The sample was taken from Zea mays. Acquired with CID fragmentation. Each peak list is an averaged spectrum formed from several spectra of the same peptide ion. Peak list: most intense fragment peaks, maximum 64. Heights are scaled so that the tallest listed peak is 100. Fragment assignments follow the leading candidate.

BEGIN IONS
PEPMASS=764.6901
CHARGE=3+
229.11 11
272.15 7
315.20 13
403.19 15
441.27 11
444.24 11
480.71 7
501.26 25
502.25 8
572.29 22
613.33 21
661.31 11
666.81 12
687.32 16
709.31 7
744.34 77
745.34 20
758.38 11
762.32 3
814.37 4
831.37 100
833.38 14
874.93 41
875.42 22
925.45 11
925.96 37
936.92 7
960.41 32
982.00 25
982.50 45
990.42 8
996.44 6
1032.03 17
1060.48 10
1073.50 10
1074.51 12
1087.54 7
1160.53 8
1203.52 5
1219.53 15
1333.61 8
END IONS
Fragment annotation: {"y(3)": 315.20, "y(4)": 444.24, "y(5)": 501.26, "y(6)": 572.29, "y(7)": 687.32, "y(8)": 744.34, "y(9)": 831.37, "y(10)": 960.41, "y(10)++": 480.71, "y(11)": 1073.50, "y(15)++": 709.31, "b(4)": 403.19, "b(6)": 613.33, "b(8)": 875.42, "b(12)": 1219.53, "y(19)-NH3++": 936.92, "internal GIT": 272.15, "y(8) isotope": 745.34, "y(11) isotope": 1074.51}
Likeliest peptide: MGITPIMMSAGELESGN[+0.9840]AGEPAK, probability 99%
Modified residues: deamidation on N17
Formula: C95H158N24O35S3
Monoisotopic mass: 2291.0484 Da
Bond coverage: 12 of 22
Residues whose order the peaks leave open: M1-T4, P5-I6, S9-E12, P21-K23